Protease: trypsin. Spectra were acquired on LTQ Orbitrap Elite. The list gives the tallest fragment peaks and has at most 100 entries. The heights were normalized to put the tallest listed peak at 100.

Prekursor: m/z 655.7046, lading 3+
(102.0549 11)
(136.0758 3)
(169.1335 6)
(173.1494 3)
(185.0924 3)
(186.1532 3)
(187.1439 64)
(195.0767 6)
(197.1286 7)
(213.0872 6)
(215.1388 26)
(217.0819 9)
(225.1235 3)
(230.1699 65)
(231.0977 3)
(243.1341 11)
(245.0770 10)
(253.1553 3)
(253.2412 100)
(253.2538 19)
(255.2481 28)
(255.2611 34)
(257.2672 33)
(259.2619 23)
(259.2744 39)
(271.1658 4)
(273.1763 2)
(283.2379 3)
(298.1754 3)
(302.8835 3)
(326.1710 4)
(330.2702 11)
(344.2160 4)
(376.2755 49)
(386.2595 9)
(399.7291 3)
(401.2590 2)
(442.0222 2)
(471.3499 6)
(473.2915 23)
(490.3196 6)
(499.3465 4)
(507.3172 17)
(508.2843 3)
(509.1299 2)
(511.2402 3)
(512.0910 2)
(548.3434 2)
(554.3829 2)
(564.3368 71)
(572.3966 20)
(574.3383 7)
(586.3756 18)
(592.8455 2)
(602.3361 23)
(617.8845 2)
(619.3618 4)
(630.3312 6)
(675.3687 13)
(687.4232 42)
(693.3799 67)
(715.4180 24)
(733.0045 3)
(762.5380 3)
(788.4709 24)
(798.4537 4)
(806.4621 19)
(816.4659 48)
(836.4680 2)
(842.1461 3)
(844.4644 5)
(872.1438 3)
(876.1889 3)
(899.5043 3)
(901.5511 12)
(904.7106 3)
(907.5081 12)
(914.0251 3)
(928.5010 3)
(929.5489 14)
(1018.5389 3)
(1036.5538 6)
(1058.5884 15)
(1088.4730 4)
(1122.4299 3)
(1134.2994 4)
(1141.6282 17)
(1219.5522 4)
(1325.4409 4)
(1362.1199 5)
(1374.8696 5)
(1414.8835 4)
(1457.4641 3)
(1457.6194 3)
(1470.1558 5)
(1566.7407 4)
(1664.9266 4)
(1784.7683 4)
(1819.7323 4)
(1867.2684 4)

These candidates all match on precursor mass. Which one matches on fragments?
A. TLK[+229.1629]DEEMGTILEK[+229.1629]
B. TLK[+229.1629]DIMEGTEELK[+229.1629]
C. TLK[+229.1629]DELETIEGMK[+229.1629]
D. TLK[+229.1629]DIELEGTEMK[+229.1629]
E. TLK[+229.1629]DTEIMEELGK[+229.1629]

It is C, TLK[+229.1629]DELETIEGMK[+229.1629]. Tally of matched b and y ions: 6 for A, 5 for B, 14 for C, 8 for D and 6 for E.

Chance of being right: 99%
Fragment assignments: imm E at 102.0549 | a2 at 187.1439 | b2-18 at 197.1286 | int(ET-18) at 213.0872 | b2 at 215.1388 | int(DE-28) at 217.0819 | int(EL-18) at 225.1235 | whole tag at 230.1699 | int(ET) at 231.0977 | int(EL) at 243.1341 | int(DE) at 245.0770 | b4^2 at 344.2160 | y1 at 376.2755 | b5-18^2 at 399.7291 | int(LK[+229.1629]) at 471.3499 | int(K[+229.1629]D) at 473.2915 | y2 at 507.3172 | b3-18 at 554.3829 | y3 at 564.3368 | b3 at 572.3966 | int(LK[+229.1629]D) at 586.3756 | int(K[+229.1629]DE) at 602.3361 | y4-18 at 675.3687 | b4 at 687.4232 | y4 at 693.3799 | int(LK[+229.1629]DE) at 715.4180 | a5 at 788.4709 | b5-18 at 798.4537 | y5 at 806.4621 | b5 at 816.4659 | a6 at 901.5511 | y6 at 907.5081 | b6 at 929.5489 | y7-18 at 1018.5389 | y7 at 1036.5538 | b7 at 1058.5884 | b8-18 at 1141.6282